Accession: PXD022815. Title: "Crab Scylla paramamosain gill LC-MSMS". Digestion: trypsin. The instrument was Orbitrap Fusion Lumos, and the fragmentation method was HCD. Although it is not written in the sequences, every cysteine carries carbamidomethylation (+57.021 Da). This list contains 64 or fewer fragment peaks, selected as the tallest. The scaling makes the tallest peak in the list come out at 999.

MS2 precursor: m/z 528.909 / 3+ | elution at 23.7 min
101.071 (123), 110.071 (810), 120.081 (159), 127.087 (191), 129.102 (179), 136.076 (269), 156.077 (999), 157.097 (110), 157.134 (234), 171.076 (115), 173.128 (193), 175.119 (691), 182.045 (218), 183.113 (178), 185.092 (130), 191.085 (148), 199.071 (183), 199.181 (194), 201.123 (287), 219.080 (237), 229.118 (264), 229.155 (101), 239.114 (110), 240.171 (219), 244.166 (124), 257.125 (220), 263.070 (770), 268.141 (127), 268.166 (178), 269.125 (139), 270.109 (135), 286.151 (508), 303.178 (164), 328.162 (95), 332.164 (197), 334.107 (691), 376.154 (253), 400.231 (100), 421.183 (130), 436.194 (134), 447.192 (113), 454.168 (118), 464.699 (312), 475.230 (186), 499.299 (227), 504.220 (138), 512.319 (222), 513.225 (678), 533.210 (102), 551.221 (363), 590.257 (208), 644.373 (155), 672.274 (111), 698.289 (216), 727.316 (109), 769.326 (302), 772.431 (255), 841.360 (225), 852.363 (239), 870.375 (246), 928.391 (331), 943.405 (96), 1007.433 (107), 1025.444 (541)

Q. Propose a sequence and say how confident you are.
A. LDM[+15.9949]ALPSGGHDFATH
Confidence in the match: 99%

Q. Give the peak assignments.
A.
110.07  immonium H
120.08  immonium F
156.08  y_1
201.12  a_2
229.12  b_2
239.11  y_2-H2O
257.13  y_2
328.16  y_3
332.16  internal-M[+15.9949]AL
334.11  internal-DM[+15.9949]A
376.15  b_3
421.18  y_8++
436.19  internal-PSGGH
447.19  b_4
464.70  y_9++
475.23  y_4
504.22  y_10-H2O++
513.23  y_10++
551.22  internal-PSGGHD
590.26  y_5
727.32  y_6
841.36  y_8
928.39  y_9
1007.43  y_10-H2O
1025.44  y_10

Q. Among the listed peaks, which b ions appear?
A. b2, b3 and b4.